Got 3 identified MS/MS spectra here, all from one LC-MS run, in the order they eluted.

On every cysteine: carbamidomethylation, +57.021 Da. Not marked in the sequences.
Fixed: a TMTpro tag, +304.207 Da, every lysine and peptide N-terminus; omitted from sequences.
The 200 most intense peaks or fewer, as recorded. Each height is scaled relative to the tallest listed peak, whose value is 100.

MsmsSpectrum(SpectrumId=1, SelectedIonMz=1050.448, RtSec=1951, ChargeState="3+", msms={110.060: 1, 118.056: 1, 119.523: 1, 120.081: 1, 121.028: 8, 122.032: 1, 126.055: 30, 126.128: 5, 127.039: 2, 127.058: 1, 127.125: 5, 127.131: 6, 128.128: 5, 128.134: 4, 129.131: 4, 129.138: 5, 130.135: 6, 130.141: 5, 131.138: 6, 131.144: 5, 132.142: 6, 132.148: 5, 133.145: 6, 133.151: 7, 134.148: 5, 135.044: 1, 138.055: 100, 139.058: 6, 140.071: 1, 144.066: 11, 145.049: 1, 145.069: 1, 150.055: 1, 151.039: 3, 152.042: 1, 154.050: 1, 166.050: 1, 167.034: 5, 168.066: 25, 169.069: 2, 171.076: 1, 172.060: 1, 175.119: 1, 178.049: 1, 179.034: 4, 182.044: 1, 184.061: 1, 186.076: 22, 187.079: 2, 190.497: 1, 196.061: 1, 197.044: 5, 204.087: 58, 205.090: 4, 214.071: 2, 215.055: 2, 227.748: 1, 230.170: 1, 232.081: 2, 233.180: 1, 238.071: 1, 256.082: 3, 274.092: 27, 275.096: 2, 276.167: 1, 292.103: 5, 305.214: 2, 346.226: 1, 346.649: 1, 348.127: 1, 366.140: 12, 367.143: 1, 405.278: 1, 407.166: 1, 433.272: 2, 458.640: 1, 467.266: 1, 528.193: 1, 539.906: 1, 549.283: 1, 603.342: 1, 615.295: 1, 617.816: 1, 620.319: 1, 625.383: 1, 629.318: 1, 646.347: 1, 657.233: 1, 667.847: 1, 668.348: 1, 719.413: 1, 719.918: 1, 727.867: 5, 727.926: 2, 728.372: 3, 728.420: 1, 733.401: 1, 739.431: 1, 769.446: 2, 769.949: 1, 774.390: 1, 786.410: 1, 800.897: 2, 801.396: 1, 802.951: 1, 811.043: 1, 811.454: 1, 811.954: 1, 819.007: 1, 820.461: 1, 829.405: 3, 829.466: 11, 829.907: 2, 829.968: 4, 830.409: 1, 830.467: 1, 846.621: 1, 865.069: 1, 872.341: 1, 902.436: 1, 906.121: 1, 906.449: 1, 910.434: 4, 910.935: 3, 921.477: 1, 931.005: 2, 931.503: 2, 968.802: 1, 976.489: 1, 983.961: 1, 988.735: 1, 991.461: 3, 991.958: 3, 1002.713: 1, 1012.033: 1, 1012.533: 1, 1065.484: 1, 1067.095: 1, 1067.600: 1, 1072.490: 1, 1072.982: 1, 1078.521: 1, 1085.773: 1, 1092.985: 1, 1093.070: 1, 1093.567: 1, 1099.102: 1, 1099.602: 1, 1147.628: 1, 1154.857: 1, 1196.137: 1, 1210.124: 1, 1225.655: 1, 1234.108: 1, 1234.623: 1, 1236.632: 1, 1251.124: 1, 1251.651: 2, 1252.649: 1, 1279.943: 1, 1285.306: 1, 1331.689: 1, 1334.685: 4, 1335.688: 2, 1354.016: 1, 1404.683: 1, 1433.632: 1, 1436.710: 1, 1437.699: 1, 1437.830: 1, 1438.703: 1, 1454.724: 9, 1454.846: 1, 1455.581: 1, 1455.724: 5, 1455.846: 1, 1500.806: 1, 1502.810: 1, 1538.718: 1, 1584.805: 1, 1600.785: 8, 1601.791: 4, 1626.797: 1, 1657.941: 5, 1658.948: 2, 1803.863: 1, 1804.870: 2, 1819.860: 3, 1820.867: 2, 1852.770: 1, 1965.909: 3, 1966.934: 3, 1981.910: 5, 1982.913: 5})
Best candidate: EDALN(HexNAc4Hex4Fuc1NeuAc1)ETR (confidence 90%)
Matched intensity: 70% | Protein: Clusterin (CLU, P10909)
Peak annotations:
m/z 126.13: tag reporter
m/z 127.13: tag reporter
m/z 127.13: tag reporter
m/z 128.13: tag reporter
m/z 128.13: tag reporter
m/z 129.13: tag reporter
m/z 129.14: tag reporter
m/z 130.14: tag reporter
m/z 130.14: tag reporter
m/z 131.14: tag reporter
m/z 131.14: tag reporter
m/z 132.14: tag reporter
m/z 132.15: tag reporter
m/z 133.15: tag reporter
m/z 133.15: tag reporter
m/z 134.15: tag reporter
m/z 138.06: ox HexNAc fragment
m/z 139.06: ox HexNAc fragment 13C
m/z 144.07: ox HexNAc fragment
m/z 145.07: ox HexNAc fragment 13C
m/z 168.07: ox HexNAc-2H2O
m/z 169.07: ox HexNAc-2H2O 13C
m/z 175.12: y1
m/z 186.08: ox HexNAc-H2O
m/z 187.08: ox HexNAc-H2O 13C
m/z 204.09: ox HexNAc
m/z 205.09: ox HexNAc 13C
m/z 274.09: ox NeuAc-H2O
m/z 275.10: ox NeuAc-H2O 13C
m/z 276.17: y2
m/z 292.10: ox NeuAc
m/z 305.21: intact tag
m/z 366.14: ox HexHexNAc
m/z 367.14: ox HexHexNAc 13C
m/z 549.28: b2
m/z 620.32: b3
m/z 727.87: Y1^2+
m/z 728.37: Y1^2+ 13C
m/z 800.90: Y1+Fuc^2+
m/z 801.40: Y1+Fuc^2+ 13C
m/z 829.41: Y2^2+
m/z 829.91: Y2^2+ 13C
m/z 830.41: Y2^2+ 13C2
m/z 902.44: Y2+Fuc^2+
m/z 910.43: Y3^2+
m/z 910.94: Y3^2+ 13C
m/z 991.46: Y4^2+
m/z 991.96: Y4^2+ 13C
m/z 1251.65: Y0
m/z 1252.65: Y0 13C
m/z 1454.72: Y1
m/z 1455.72: Y1 13C
m/z 1600.79: Y1+Fuc
m/z 1601.79: Y1+Fuc 13C
m/z 1803.86: Y2+Fuc
m/z 1804.87: Y2+Fuc 13C
m/z 1819.86: Y3
m/z 1820.87: Y3 13C
m/z 1981.91: Y4
m/z 1982.91: Y4 13C

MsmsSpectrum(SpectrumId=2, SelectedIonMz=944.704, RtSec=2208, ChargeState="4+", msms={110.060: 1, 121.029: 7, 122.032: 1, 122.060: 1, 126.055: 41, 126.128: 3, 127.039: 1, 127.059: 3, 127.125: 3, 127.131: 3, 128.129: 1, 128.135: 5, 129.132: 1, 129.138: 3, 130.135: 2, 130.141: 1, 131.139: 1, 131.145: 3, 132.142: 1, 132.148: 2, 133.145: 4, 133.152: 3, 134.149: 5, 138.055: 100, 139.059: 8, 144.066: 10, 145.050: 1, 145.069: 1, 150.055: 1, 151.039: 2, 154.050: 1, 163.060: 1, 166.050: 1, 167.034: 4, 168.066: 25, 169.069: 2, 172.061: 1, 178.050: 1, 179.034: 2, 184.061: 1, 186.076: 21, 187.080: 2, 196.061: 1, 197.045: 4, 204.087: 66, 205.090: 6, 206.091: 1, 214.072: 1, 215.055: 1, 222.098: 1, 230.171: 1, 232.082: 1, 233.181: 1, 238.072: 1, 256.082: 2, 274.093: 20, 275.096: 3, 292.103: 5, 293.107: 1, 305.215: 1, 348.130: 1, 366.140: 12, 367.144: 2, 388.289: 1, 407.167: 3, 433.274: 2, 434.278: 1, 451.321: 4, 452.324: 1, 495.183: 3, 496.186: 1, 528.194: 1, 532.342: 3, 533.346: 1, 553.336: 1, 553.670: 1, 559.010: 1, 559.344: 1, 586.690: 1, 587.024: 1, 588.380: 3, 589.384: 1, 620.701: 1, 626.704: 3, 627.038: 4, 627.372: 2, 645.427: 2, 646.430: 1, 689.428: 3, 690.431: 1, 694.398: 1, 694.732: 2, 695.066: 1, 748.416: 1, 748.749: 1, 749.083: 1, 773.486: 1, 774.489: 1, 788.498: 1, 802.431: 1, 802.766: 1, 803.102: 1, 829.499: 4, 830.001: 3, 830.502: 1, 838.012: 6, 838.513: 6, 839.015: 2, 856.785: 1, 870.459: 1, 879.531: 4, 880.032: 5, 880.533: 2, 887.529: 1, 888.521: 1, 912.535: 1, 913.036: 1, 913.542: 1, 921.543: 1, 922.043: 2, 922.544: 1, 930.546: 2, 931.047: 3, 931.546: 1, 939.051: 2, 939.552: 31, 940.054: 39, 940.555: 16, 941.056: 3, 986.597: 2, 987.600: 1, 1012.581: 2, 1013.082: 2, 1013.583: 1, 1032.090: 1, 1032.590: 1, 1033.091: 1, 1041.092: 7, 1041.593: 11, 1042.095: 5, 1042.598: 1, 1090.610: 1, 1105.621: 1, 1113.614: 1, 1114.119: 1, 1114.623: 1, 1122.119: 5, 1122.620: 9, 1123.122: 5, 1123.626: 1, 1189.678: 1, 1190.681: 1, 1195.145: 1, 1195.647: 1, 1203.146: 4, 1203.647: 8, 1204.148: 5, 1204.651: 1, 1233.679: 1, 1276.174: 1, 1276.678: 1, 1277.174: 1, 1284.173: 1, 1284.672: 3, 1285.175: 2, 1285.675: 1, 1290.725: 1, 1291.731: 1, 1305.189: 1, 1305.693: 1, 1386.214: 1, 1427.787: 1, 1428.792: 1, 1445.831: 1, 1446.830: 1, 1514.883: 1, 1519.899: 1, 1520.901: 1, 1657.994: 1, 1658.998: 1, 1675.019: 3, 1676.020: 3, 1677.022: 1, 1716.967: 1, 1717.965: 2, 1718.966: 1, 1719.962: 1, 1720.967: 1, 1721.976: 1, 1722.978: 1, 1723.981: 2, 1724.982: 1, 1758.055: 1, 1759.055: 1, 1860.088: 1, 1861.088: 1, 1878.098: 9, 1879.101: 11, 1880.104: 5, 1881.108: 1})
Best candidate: QVIQN(HexNAc5Hex4Fuc1NeuAc1)VTHK (confidence 90%)
Matched intensity: 77% | Protein: Target of Nesh-SH3 (ABI3BP, Q7Z7G0)
Peak annotations:
m/z 126.13: tag reporter
m/z 127.13: tag reporter
m/z 127.13: tag reporter
m/z 128.13: tag reporter
m/z 128.14: tag reporter
m/z 129.13: tag reporter
m/z 129.14: tag reporter
m/z 130.14: tag reporter
m/z 130.14: tag reporter
m/z 131.14: tag reporter
m/z 131.15: tag reporter
m/z 132.14: tag reporter
m/z 132.15: tag reporter
m/z 133.15: tag reporter
m/z 133.15: tag reporter
m/z 134.15: tag reporter
m/z 138.06: ox HexNAc fragment
m/z 139.06: ox HexNAc fragment 13C
m/z 144.07: ox HexNAc fragment
m/z 145.07: ox HexNAc fragment 13C
m/z 168.07: ox HexNAc-2H2O
m/z 169.07: ox HexNAc-2H2O 13C
m/z 186.08: ox HexNAc-H2O
m/z 187.08: ox HexNAc-H2O 13C
m/z 204.09: ox HexNAc
m/z 205.09: ox HexNAc 13C
m/z 206.09: ox HexNAc 13C2
m/z 274.09: ox NeuAc-H2O
m/z 275.10: ox NeuAc-H2O 13C
m/z 292.10: ox NeuAc
m/z 293.11: ox NeuAc 13C
m/z 305.22: intact tag
m/z 366.14: ox HexHexNAc
m/z 367.14: ox HexHexNAc 13C
m/z 433.27: b1
m/z 434.28: b1 13C
m/z 451.32: y1
m/z 452.32: y1 13C
m/z 528.19: ox Hex2HexNAc
m/z 532.34: b2
m/z 533.35: b2 13C
m/z 588.38: y2
m/z 589.38: y2 13C
m/z 626.70: Y1^3+
m/z 627.04: Y1^3+ 13C
m/z 627.37: Y1^3+ 13C2
m/z 645.43: b3
m/z 646.43: b3 13C
m/z 689.43: y3
m/z 690.43: y3 13C
m/z 694.40: Y2^3+
m/z 694.73: Y2^3+ 13C
m/z 695.07: Y2^3+ 13C2
m/z 773.49: b4
m/z 774.49: b4 13C
m/z 838.01: Y0^2+
m/z 838.51: Y0^2+ 13C
m/z 839.02: Y0^2+ 13C2
m/z 939.55: Y1^2+
m/z 940.05: Y1^2+ 13C
m/z 940.56: Y1^2+ 13C2
m/z 941.06: Y1^2+ 13C3
m/z 986.60: b6
m/z 987.60: b6 13C
m/z 1012.58: y6-18
m/z 1013.58: y6-18 13C
m/z 1041.09: Y2^2+
m/z 1041.59: Y2^2+ 13C
m/z 1042.10: Y2^2+ 13C2
m/z 1042.60: Y2^2+ 13C3
m/z 1122.12: Y3^2+
m/z 1122.62: Y3^2+ 13C
m/z 1123.12: Y3^2+ 13C2
m/z 1123.63: Y3^2+ 13C3
m/z 1203.15: Y4^2+
m/z 1203.65: Y4^2+ 13C
m/z 1204.15: Y4^2+ 13C2
m/z 1204.65: Y4^2+ 13C3
m/z 1284.17: Y5^2+
m/z 1284.67: Y5^2+ 13C
m/z 1285.18: Y5^2+ 13C2
m/z 1285.68: Y5^2+ 13C3
m/z 1675.02: Y0
m/z 1676.02: Y0 13C
m/z 1677.02: Y0 13C2
m/z 1878.10: Y1
m/z 1879.10: Y1 13C
m/z 1880.10: Y1 13C2
m/z 1881.11: Y1 13C3

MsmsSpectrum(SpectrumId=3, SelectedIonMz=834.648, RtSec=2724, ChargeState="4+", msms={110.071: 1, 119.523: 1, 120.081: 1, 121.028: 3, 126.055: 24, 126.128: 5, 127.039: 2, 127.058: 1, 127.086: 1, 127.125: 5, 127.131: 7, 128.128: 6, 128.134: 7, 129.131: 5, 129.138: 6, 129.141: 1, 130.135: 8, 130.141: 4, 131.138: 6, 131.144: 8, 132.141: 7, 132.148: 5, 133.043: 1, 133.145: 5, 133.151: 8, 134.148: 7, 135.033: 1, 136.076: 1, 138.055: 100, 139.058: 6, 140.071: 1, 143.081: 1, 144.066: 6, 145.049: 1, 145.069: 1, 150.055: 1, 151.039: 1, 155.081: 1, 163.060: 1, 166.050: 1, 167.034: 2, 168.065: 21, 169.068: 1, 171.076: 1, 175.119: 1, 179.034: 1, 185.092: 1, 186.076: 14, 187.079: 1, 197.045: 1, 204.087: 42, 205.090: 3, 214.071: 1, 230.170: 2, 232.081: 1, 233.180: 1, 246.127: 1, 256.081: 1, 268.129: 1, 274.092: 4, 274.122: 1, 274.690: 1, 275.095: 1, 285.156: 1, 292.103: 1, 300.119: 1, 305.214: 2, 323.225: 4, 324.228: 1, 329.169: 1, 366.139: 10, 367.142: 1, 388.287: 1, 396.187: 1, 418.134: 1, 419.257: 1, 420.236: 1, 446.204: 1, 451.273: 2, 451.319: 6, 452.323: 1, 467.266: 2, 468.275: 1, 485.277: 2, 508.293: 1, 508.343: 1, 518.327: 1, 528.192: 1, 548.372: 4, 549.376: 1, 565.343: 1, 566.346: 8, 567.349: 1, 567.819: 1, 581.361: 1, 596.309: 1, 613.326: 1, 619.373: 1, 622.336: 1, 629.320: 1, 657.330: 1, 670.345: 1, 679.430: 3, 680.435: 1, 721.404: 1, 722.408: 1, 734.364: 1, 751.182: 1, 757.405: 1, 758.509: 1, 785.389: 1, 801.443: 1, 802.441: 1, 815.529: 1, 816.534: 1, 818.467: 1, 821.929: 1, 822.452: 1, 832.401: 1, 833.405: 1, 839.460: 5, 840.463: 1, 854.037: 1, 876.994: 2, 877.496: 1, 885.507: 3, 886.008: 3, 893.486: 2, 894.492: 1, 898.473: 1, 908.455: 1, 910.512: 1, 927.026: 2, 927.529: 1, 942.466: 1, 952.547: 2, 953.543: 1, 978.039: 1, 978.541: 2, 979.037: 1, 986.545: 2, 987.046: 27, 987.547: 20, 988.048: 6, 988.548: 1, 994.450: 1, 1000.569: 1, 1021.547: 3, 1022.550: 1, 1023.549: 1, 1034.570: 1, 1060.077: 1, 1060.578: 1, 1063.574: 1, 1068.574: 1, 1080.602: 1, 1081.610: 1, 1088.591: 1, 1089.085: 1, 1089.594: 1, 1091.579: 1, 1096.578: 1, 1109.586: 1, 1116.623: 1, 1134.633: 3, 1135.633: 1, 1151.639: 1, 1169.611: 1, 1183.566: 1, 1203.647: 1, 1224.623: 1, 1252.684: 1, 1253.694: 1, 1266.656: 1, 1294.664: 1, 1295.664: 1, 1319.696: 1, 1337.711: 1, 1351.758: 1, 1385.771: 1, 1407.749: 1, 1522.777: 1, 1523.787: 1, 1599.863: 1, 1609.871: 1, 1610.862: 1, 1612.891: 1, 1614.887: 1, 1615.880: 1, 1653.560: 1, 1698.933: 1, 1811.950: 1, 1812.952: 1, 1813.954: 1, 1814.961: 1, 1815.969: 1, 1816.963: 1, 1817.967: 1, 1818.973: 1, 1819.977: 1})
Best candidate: NVTAQICIDK with an N-glycan of about 1566 Da, composition not settled (confidence 90%)
Peak annotations:
m/z 126.13: tag reporter
m/z 127.13: tag reporter
m/z 127.13: tag reporter
m/z 128.13: tag reporter
m/z 128.13: tag reporter
m/z 129.13: tag reporter
m/z 129.14: tag reporter
m/z 129.14: tag reporter
m/z 130.14: tag reporter
m/z 130.14: tag reporter
m/z 131.14: tag reporter
m/z 131.14: tag reporter
m/z 132.14: tag reporter
m/z 132.15: tag reporter
m/z 133.04: C(cam) immonium
m/z 133.15: tag reporter
m/z 133.15: tag reporter
m/z 134.15: tag reporter
m/z 138.06: ox HexNAc fragment
m/z 139.06: ox HexNAc fragment 13C
m/z 144.07: ox HexNAc fragment
m/z 145.07: ox HexNAc fragment 13C
m/z 168.07: ox HexNAc-2H2O
m/z 169.07: ox HexNAc-2H2O 13C
m/z 186.08: ox HexNAc-H2O
m/z 187.08: ox HexNAc-H2O 13C
m/z 204.09: ox HexNAc
m/z 205.09: ox HexNAc 13C
m/z 246.13: IC-28 internal
m/z 274.12: IC internal
m/z 305.21: intact tag
m/z 366.14: ox HexHexNAc
m/z 367.14: ox HexHexNAc 13C
m/z 451.32: y1
m/z 452.32: y1 13C
m/z 566.35: y2
m/z 567.35: y2 13C
m/z 619.37: b3
m/z 679.43: y3
m/z 680.44: y3 13C
m/z 818.47: b5
m/z 839.46: y4
m/z 840.46: y4 13C
m/z 885.51: Y0^2+
m/z 886.01: Y0^2+ 13C
m/z 952.55: y5
m/z 953.54: y5 13C
m/z 987.05: Y1^2+
m/z 987.55: Y1^2+ 13C
m/z 988.05: Y1^2+ 13C2
m/z 988.55: Y1^2+ 13C3
m/z 1080.60: y6
m/z 1081.61: y6 13C
m/z 1088.59: Y2^2+
m/z 1089.09: Y2^2+ 13C
m/z 1089.59: Y2^2+ 13C2
m/z 1252.68: y8
m/z 1253.69: y8 13C

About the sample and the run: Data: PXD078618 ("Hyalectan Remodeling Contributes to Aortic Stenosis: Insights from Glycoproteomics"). Origin (species): Homo sapiens. Conditions of this sample: material: aortic valve leaflet; extract: guanidine HCl extract, glycopeptide enriched (HILIC-Z); multiplexed groups: control valve, noncalcified and calcified regions of diseased valve, pooled reference. The proteins were cleaved with trypsin. The fragmentation method was HCD, and the measurements were made on Orbitrap Ascend.